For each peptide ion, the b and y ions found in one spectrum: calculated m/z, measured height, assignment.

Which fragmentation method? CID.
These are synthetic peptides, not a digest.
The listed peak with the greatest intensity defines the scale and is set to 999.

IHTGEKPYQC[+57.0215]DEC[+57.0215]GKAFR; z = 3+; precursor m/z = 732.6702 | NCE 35
251.150[999] = b_2
261.163[74] = y_4^2
322.187[97] = y_2
333.682[21] = b_6^2
352.198[184] = b_3
369.689[80] = y_6^2
382.208[30] = b_7^2
393.224[144] = y_3
409.219[34] = b_4
434.211[284] = y_7^2
491.724[47] = y_8^2
521.319[119] = y_4
527.769[27] = b_9^2
538.262[143] = b_5
571.740[62] = y_9^2
578.341[166] = y_5
607.785[148] = b_10^2
635.769[142] = y_10^2
665.298[166] = b_11^2
666.357[249] = b_6
717.300[237] = y_11^2
729.820[21] = b_12^2
738.372[148] = y_6
763.410[70] = b_7
765.827[673] = y_12^2
838.346[71] = b_14^2
867.414[361] = y_7
894.396[89] = y_14^2
926.473[97] = b_8
982.441[186] = y_8
1011.446[126] = b_17^2
1054.532[44] = b_9
1214.562[49] = b_10
1270.530[38] = y_10
1329.589[143] = b_11
1458.632[7] = b_12
1530.646[122] = y_12

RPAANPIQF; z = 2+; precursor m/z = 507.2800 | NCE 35
166.086[80] = y_1
254.161[16] = b_2
255.643[3] = b_5^2
294.145[286] = y_2
304.169[83] = b_6^2
325.198[8] = b_3
360.711[175] = b_7^2
396.235[22] = b_4
407.229[7] = y_3
424.741[999] = b_8^2
510.278[8] = b_5
607.331[8] = b_6
618.325[23] = y_5
689.362[2] = y_6
720.415[719] = b_7
760.399[14] = y_7
848.474[148] = b_8
857.452[5] = y_8

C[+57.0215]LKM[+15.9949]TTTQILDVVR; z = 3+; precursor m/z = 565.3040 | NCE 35
175.119[21] = y_1
187.132[56] = y_3^2
274.122[75] = b_2
274.187[75] = y_2
275.130[8] = b_4^2
301.187[33] = y_5^2
357.729[70] = y_6^2
373.256[94] = y_3
376.177[234] = b_6^2
402.217[28] = b_3
421.758[94] = y_7^2
426.701[82] = b_7^2
472.282[880] = y_8^2
488.283[487] = y_4
490.731[586] = b_8^2
522.806[91] = y_9^2
547.273[999] = b_9^2
549.252[33] = b_4
601.367[873] = y_5
603.815[185] = b_10^2
650.300[80] = b_5
661.328[172] = b_11^2
710.862[191] = b_12^2
710.895[191] = y_12^2
714.451[371] = y_6
751.348[142] = b_6
760.397[97] = b_13^2
767.437[14] = y_13^2
842.509[187] = y_7
852.395[98] = b_7
943.557[77] = y_8
980.454[43] = b_8
1093.538[10] = b_9

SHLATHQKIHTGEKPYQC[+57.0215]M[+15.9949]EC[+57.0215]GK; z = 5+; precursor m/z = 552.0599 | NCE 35
204.134[46] = y_2
205.113[4] = b_4^2
216.447[15] = b_6^3
225.098[730] = b_2
247.107[2] = y_4^2
255.637[8] = b_5^2
259.133[17] = b_7^3
301.831[60] = b_8^3
324.167[224] = b_6^2
338.182[199] = b_3
364.165[207] = y_3
385.212[211] = b_10^3
388.196[162] = b_7^2
400.640[117] = y_6^2
409.219[108] = b_4
418.895[170] = b_11^3
437.902[147] = b_12^3
452.243[89] = b_8^2
464.670[61] = y_7^2
480.916[107] = b_13^3
482.533[15] = y_11^3
493.208[192] = y_4
501.541[69] = y_12^3
508.785[96] = b_9^2
510.267[119] = b_5
523.615[264] = b_14^3
535.223[999] = y_13^3
546.201[239] = y_8^2
555.966[22] = b_15^3
577.315[406] = b_10^2
580.909[150] = y_14^3
594.728[275] = y_9^2
610.320[51] = b_16^3
627.839[64] = b_11^2
640.243[189] = y_5
647.326[186] = b_6
653.006[179] = b_17^3
656.349[154] = b_12^2
658.775[71] = y_10^2
661.302[150] = y_16^3
703.989[320] = y_17^3
706.350[105] = b_18^3
720.871[101] = b_13^2
723.297[132] = y_11^2
749.675[63] = y_18^3
751.807[320] = y_12^2
755.362[83] = b_19^3
775.385[42] = b_7
783.358[97] = y_19^3
798.376[149] = b_20^3
800.274[256] = y_6
802.331[356] = y_13^2
844.731[21] = y_21^3
851.719[7] = b_21^3
870.726[71] = b_22^3
870.861[71] = y_14^2
890.418[21] = y_22^3
903.480[13] = b_8
928.332[47] = y_7
979.006[2] = b_17^2
991.450[2] = y_16^2
1016.564[3] = b_9
1124.009[5] = y_18^2
1188.448[30] = y_9